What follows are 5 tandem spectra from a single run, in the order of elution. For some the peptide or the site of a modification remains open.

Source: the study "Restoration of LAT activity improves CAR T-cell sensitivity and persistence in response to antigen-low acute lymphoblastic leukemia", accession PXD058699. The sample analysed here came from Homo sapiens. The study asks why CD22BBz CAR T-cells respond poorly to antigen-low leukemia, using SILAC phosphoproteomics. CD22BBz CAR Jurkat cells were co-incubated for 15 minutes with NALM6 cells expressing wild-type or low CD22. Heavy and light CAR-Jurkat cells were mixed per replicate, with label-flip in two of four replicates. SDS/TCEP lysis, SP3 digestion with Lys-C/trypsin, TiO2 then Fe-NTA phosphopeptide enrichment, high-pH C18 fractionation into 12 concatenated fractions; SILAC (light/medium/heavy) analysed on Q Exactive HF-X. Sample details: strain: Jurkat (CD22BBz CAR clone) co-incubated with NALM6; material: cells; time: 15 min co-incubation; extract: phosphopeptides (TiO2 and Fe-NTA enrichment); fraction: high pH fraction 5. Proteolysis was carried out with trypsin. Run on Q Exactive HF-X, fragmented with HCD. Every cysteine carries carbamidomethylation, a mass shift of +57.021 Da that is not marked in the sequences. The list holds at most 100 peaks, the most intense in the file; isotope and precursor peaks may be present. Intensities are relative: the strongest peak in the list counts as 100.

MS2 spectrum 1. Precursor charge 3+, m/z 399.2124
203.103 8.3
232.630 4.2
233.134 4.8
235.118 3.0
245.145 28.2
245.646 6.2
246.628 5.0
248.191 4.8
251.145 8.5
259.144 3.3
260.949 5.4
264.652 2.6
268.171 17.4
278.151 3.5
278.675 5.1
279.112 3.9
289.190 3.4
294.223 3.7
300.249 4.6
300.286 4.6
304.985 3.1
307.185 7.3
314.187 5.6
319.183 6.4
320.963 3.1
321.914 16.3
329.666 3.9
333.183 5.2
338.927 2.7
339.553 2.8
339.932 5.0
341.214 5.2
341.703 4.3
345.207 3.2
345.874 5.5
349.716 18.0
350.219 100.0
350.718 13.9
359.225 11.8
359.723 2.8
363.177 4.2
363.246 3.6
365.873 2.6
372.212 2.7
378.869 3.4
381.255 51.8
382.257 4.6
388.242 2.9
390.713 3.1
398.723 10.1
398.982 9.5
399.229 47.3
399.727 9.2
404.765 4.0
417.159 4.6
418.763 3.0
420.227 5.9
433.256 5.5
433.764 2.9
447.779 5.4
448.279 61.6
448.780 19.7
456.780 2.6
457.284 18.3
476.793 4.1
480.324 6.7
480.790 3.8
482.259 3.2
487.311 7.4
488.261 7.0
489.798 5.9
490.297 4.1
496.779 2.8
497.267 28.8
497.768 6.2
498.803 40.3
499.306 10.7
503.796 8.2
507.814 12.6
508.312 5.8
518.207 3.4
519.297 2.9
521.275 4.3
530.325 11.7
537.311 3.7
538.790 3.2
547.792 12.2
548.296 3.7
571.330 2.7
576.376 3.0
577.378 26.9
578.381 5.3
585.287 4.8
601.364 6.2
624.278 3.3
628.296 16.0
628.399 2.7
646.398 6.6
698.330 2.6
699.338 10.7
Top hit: TTSR(+6.02)S(+79.97)PVLSR(+6.02) (98%)
Formula: C33[13C]12H83N16O19P
Share of listed intensity explained: 38%
Protein's organism: Homo sapiens
Measured neutral mass: 1194.615 Da
Order not fixed by the main ion series: S3-S5, S9-R10
Annotation: 268.171: y_2, 381.255: y_3, 480.324: y_4, 577.378: y_5, 289.190: y_5++, 497.267: y_8++, 547.792: y_9++, 203.103: b_2, 251.145: y_2-NH3, 363.246: y_3-H2O, 646.398: y_6-H3PO4, 404.765: y_7-H3PO4++, 448.279: y_8-H3PO4++, 488.261: y_8-H2O++, 498.803: y_9-H3PO4++, 538.790: y_9-H2O++, 521.275: b_5-H3PO4, 417.159: internal SR(+6.02)S(+79.97), 518.207: internal TSR(+6.02)S(+79.97), 382.257: y_3 isotope, 448.780: y_8-H3PO4++ isotope, 497.768: y_8++ isotope, 499.306: y_9-H3PO4++ isotope, 548.296: y_9++ isotope, 578.381: y_5 isotope

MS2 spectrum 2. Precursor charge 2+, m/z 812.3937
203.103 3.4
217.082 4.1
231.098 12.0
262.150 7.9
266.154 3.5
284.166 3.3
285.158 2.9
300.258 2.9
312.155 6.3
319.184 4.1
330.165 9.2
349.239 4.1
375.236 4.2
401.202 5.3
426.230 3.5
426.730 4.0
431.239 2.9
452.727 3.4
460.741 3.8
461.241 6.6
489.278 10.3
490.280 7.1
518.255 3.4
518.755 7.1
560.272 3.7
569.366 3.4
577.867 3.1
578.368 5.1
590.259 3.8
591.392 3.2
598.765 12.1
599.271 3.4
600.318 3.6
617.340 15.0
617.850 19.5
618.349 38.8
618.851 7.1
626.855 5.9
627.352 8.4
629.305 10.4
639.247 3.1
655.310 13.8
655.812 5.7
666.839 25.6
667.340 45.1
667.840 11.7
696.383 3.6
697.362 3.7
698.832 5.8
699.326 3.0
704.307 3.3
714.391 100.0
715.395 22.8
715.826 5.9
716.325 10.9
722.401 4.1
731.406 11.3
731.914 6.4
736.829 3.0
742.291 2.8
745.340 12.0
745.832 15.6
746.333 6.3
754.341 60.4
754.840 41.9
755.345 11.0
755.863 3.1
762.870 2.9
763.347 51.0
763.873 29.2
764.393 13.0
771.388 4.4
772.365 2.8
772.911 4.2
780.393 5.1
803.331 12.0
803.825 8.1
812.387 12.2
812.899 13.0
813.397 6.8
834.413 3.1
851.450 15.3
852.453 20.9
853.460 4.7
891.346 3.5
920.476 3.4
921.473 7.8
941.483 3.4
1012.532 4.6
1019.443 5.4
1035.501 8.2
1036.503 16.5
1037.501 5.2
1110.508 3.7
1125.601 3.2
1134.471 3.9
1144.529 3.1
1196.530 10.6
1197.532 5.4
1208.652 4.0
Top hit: TEVALAK(+4.03)DM(+15.99)ES(+79.97)PTK(+4.03) (45%)
Measured neutral mass: 1622.773 Da
Annotation: 349.239: y_3, 1110.508: y_9, 697.362: y_12++, 231.098: b_2, 330.165: b_3, 401.202: b_4, 941.483: y_8-H3PO4, 1012.532: y_9-H3PO4, 1125.601: y_10-H3PO4, 312.155: b_3-H2O, 203.103: a_2, 780.393: p-CH4SO++

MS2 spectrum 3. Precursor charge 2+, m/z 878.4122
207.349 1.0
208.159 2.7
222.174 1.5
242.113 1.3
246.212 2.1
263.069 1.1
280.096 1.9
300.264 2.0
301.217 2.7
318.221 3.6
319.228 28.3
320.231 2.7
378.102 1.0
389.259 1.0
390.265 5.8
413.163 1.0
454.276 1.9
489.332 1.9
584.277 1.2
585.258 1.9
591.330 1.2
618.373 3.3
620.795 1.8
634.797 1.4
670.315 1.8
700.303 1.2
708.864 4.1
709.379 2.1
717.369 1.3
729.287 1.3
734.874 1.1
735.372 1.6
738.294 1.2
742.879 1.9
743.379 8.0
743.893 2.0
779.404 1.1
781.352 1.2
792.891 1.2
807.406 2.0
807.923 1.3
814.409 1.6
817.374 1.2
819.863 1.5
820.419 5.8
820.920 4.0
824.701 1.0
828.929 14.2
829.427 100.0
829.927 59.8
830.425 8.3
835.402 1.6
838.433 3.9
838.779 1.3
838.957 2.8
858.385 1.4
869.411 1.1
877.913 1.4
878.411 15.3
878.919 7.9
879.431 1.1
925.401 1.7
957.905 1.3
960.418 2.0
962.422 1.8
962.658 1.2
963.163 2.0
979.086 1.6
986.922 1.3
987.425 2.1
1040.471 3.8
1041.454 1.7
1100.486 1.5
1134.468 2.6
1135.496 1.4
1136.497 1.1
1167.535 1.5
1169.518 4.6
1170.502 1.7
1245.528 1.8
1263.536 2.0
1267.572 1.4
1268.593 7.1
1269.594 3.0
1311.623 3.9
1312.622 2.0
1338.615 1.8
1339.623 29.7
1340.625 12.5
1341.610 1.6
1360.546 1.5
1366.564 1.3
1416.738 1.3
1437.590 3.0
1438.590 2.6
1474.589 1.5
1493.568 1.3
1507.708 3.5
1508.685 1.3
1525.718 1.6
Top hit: TAS(+79.97)FSESR(+6.02)ADEVAPAK(+4.03) (85%); else T(+79.97)ASFSESR(+6.02)ADEVAPAK(+4.03) (5%)
The peaks do not settle the modification site.
Formula: C64[13C]6H109[2H]4N20O30P
Share of listed intensity explained: 71%
Protein's organism: Homo sapiens
Measured neutral mass: 1754.810 Da
Order not fixed by the main ion series: T1-S3, F4-D10, A15-K16
Annotation for the leading candidate: 222.174: y_2, 319.228: y_3, 390.265: y_4, 489.332: y_5, 618.373: y_6, 1416.738: y_13, 708.864: y_13++, 1366.564: b_12, 1437.590: b_13, 301.217: y_3-H2O, 743.379: y_14-H3PO4++, 242.113: b_3-H3PO4, 1040.471: b_10-H3PO4, 1169.518: b_11-H3PO4, 585.258: b_11-H3PO4++, 1268.593: b_12-H3PO4, 634.797: b_12-H3PO4++, 1339.623: b_13-H3PO4, 670.315: b_13-H3PO4++, 1507.708: b_15-H3PO4, 829.427: p-H3PO4++, 869.411: p-H2O++, 878.411: p++, 320.231: y_3 isotope, 829.927: p-H3PO4++ isotope, 830.425: p-H3PO4++ 2nd isotope, 878.919: p++ isotope, 1269.594: b_12-H3PO4 isotope, 1340.625: b_13-H3PO4 isotope, 1438.590: b_13 isotope

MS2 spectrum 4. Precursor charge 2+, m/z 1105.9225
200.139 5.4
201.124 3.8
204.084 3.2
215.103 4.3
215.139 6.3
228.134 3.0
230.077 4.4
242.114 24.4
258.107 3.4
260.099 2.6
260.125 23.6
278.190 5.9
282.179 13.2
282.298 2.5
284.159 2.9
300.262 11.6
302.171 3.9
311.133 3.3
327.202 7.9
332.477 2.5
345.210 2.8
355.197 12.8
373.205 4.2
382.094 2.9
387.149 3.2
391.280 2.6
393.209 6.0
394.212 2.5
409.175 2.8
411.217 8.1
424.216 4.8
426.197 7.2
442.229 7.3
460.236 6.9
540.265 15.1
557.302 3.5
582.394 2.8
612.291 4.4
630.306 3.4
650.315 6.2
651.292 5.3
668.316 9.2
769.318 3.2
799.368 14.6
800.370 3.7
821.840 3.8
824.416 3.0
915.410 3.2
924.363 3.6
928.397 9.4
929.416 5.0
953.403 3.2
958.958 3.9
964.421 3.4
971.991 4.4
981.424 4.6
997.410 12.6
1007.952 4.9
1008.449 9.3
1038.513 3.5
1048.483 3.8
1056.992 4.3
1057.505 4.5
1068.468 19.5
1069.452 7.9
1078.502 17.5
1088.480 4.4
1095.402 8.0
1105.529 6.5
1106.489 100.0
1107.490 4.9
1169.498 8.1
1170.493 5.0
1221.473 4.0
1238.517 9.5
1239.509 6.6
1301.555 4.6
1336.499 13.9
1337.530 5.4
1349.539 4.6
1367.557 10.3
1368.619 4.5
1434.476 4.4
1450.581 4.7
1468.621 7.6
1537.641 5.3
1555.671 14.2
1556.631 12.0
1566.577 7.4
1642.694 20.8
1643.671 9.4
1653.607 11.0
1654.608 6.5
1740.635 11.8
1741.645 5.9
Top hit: SATLSSTES(+79.97)TAS(+79.97)EMQEEMK(+4.03) (90%)
Formula: C80H133[2H]4N21O43P2S2
Share of listed intensity explained: 43%
Protein's organism: Homo sapiens
Measured neutral mass: 2209.830 Da
Order not fixed by the main ion series: S1-T3, S6-E8, S9-A11, M18-K19
Annotation: 282.179: y_2, 411.217: y_3, 540.265: y_4, 668.316: y_5, 799.368: y_6, 928.397: y_7, 1095.402: y_8, 1434.476: y_11, 260.125: b_3, 373.205: b_4, 460.236: b_5, 393.209: y_3-H2O, 650.315: y_5-H2O, 651.292: y_5-NH3, 997.410: y_8-H3PO4, 1068.468: y_9-H3PO4, 1169.498: y_10-H3PO4, 1336.499: y_11-H3PO4, 1566.577: y_13-H3PO4, 1653.607: y_14-H3PO4, 1740.635: y_15-H3PO4, 242.114: b_3-H2O, 355.197: b_4-H2O, 442.229: b_5-H2O, 630.306: b_7-H2O, 345.210: a_4, 201.124: internal LS, 215.139: internal TL, 258.107: internal QE, 284.159: internal TLS-H2O, 302.171: internal TLS, 387.149: internal QEE, 394.212: y_3-H2O isotope, 800.370: y_6 isotope, 1170.493: y_10-H3PO4 isotope, 1654.608: y_14-H3PO4 isotope, 1741.645: y_15-H3PO4 isotope

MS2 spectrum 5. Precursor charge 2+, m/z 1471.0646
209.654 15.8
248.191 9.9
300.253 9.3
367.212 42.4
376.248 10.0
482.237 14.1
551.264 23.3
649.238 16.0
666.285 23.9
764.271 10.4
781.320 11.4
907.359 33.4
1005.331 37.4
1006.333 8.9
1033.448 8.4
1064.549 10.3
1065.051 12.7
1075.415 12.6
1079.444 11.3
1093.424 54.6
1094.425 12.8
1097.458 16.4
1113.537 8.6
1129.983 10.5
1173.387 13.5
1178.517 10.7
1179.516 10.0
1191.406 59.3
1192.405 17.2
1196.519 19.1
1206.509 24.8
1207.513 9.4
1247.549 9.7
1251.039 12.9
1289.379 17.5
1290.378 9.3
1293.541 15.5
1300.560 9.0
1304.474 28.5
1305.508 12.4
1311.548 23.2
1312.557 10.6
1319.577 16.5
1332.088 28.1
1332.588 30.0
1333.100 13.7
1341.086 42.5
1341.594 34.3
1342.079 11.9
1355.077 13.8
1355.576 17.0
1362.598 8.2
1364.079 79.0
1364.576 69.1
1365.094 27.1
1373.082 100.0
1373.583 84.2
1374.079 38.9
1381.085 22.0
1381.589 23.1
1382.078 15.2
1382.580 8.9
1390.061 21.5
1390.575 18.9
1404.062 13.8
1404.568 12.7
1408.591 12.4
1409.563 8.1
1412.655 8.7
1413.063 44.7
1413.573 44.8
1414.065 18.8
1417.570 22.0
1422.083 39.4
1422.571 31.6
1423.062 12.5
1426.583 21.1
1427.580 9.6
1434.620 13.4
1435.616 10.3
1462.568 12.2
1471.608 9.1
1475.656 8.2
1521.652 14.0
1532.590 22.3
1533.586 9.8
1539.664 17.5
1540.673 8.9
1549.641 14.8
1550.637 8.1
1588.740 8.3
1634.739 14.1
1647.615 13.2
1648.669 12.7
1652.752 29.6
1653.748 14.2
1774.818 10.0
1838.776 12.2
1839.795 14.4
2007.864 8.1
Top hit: EDLESM(+15.99)DK(+4.03)EVDDILGEGS(+79.97)DDS(+79.97)DSEK(+4.03) (99%)
Formula: C109H167[2H]8N27O61P2S
Share of listed intensity explained: 36%
Protein's organism: Homo sapiens
Measured neutral mass: 2940.115 Da
Order not fixed by the main ion series: E1-E9, G15-D19, S23-K25
Annotation: 367.212: y_3, 482.237: y_4, 649.238: y_5, 764.271: y_6, 1289.379: y_11, 1097.458: b_9, 1196.519: b_10, 1311.548: b_11, 1426.583: b_12, 1539.664: b_13, 1652.752: b_14, 551.264: y_5-H3PO4, 666.285: y_6-H3PO4, 781.320: y_7-H3PO4, 1005.331: y_9-H3PO4, 1191.406: y_11-H3PO4, 1304.474: y_12-H3PO4, 1417.570: y_13-H3PO4, 1532.590: y_14-H3PO4, 1647.615: y_15-H3PO4, 2007.864: y_18-H3PO4, 1079.444: b_9-H2O, 1178.517: b_10-H2O, 1247.549: b_11-CH4SO, 1293.541: b_11-H2O, 1408.591: b_12-H2O, 1409.563: b_12-NH3, 1521.652: b_13-H2O, 1588.740: b_14-CH4SO, 1634.739: b_14-H2O, 1774.818: b_16-CH4SO, 1422.083: p-H3PO4++, 1462.568: p-NH3++, 1006.333: y_9-H3PO4 isotope, 1179.516: b_10-H2O isotope, 1192.405: y_11-H3PO4 isotope, 1290.378: y_11 isotope, 1312.557: b_11 isotope, 1427.580: b_12 isotope, 1533.586: y_14-H3PO4 isotope, 1540.673: b_13 isotope, 1653.748: b_14 isotope